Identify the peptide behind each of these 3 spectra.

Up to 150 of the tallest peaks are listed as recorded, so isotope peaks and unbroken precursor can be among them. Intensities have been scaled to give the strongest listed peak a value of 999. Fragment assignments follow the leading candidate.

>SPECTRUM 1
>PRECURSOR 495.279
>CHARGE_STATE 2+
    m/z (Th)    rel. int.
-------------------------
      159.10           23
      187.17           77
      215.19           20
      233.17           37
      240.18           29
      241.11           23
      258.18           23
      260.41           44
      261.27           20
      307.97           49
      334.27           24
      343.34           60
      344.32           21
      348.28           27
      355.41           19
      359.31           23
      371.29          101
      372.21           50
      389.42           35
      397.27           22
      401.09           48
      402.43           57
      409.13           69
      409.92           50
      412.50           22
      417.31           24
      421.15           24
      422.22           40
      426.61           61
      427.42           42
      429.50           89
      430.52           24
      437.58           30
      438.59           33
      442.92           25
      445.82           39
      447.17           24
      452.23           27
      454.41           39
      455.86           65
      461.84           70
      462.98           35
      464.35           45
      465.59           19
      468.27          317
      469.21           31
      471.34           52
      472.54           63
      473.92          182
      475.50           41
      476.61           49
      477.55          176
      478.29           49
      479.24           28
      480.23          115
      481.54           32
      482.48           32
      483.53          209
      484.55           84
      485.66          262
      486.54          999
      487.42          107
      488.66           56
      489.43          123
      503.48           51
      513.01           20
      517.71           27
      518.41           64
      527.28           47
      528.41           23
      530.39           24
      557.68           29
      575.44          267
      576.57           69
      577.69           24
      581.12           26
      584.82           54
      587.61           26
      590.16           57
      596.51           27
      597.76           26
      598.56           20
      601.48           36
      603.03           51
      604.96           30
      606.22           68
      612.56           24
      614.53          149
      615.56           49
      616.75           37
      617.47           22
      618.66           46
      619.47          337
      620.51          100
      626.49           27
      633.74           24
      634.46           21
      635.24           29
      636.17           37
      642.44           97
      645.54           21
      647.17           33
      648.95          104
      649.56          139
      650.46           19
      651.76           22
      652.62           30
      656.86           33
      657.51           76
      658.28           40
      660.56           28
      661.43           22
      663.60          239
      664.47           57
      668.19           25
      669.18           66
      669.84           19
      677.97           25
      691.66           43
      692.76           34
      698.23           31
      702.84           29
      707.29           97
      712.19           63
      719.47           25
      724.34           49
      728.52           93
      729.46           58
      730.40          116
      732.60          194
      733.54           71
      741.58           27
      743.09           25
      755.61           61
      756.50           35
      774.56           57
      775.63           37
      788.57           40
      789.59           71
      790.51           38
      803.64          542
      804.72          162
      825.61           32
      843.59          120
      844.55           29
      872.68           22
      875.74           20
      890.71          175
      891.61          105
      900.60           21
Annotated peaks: 187.17 b2, 258.18 b3, 260.41 y2, 371.29 b4, 389.42 y3, 486.54 precursor-H2O++, 518.41 y4, 619.47 y5, 620.51 y5 isotope, 730.40 b7, 732.60 y6, 733.54 y6 isotope, 803.64 y7, 804.72 y7 isotope, 843.59 b8, 844.55 b8 isotope, 890.71 y8, 891.61 y8 isotope
Interpretation: VSALTEEIK (0.99)
Mods: none; Elemental formula: C43H76N10O16; Explained intensity: 32%; Measured neutral mass: 988.543 Da

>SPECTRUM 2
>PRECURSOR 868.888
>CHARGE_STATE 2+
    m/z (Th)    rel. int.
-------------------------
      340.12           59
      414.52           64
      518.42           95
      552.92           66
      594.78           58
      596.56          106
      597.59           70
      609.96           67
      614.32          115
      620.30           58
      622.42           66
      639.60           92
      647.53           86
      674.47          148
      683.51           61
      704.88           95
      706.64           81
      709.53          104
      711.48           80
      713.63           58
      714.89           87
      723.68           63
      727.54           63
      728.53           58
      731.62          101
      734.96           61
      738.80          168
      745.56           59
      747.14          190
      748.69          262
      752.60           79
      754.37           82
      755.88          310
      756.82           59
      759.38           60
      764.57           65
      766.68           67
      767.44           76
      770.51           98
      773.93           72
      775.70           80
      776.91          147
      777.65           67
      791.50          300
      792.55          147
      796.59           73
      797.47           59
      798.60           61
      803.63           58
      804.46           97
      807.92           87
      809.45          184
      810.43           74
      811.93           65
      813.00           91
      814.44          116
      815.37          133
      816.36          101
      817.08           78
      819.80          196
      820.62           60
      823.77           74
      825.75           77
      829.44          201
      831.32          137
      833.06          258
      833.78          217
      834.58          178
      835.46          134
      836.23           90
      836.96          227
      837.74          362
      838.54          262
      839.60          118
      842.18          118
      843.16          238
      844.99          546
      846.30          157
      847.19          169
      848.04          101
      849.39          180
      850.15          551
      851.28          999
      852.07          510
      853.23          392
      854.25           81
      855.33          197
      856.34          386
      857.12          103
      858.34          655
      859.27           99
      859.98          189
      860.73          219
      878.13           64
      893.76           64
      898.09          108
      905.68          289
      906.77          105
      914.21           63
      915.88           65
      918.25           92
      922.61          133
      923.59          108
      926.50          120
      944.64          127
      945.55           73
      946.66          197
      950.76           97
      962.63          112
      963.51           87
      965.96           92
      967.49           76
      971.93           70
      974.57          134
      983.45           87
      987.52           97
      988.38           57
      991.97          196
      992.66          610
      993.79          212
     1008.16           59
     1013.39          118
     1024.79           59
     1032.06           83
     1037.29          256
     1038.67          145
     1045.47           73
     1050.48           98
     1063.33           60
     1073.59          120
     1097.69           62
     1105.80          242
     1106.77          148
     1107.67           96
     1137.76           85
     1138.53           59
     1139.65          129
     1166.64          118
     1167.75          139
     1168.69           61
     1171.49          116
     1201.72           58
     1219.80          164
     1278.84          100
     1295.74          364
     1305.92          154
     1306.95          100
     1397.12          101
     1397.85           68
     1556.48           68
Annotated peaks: 518.42 y4, 683.51 b6-NH3, 815.37 b7, 859.98 precursor-H2O++, 1037.29 y8, 1166.64 y9, 1295.74 y10
Interpretation: LNLTEEDM[+15.9949]QEDLDR (0.90)
Mods: oxidation on M8; Elemental formula: C69H113N19O31S; Explained intensity: 6%; Measured neutral mass: 1735.761 Da

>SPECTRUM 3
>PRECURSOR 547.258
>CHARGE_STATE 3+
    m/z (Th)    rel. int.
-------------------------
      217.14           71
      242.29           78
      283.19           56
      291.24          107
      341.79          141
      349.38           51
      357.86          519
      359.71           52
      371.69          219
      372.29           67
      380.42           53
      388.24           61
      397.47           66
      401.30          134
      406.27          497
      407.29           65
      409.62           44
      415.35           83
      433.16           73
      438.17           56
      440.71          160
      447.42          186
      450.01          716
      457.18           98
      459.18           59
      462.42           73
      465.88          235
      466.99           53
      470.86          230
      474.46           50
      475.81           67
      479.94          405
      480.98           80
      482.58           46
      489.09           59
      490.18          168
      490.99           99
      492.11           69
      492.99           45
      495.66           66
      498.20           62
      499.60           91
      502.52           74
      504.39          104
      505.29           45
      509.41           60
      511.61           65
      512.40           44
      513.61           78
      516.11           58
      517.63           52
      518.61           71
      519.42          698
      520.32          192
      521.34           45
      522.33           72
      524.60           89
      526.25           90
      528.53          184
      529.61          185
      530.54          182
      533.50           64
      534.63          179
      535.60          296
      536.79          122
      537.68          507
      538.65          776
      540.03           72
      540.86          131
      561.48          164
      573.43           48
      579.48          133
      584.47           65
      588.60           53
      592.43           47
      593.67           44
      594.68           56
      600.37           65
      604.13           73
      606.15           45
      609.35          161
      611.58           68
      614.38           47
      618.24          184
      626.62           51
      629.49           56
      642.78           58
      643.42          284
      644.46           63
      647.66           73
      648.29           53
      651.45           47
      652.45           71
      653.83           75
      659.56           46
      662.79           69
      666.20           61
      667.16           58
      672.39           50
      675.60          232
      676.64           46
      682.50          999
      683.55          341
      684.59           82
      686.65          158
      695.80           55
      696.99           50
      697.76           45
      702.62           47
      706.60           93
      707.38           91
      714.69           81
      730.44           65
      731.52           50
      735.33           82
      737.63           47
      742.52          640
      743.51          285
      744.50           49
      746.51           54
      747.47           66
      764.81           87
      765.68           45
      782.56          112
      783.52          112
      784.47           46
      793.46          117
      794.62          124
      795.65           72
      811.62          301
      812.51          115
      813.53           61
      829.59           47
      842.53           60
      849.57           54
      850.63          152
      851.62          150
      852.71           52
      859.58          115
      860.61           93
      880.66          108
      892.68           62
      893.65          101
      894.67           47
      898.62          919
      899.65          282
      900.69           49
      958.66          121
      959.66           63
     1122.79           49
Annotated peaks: 291.24 y3, 341.79 y6++, 406.27 y4 or y7++, 415.35 b3 or b7++, 450.01 y8++, 470.86 b8-H2O++, 479.94 b8++, 499.60 y9++, 519.42 y5, 520.32 y5 isotope, 561.48 b9++, 618.24 b10++, 643.42 b5, 644.46 b5 isotope, 675.60 b11++, 682.50 y6, 683.55 y6 isotope, 742.52 b6, 743.51 b6 isotope, 811.62 y7, 812.51 y7 isotope, 829.59 b7, 898.62 y8, 899.65 y8 isotope, 958.66 b8, 959.66 b8 isotope
Interpretation: YNHDIVSEYLDSGK (0.99)
Mods: none; Elemental formula: C72H106N18O26; Explained intensity: 41%; Measured neutral mass: 1638.752 Da

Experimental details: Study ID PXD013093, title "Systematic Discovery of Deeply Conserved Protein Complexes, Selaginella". Organism(s): Selaginella moellendorffii. Co-fractionation mass spectrometry of a native protein extract from the spike moss Selaginella moellendorffii to discover conserved protein complexes. One extract from green tissue was separated by size exclusion chromatography and by a triple-column ion exchange series, and each fraction was analysed by LC-MS/MS. Digestion of the proteins employed trypsin. The measurements were made on Orbitrap Fusion Lumos. Fragment masses are of low resolution, good to about 0.5 m/z.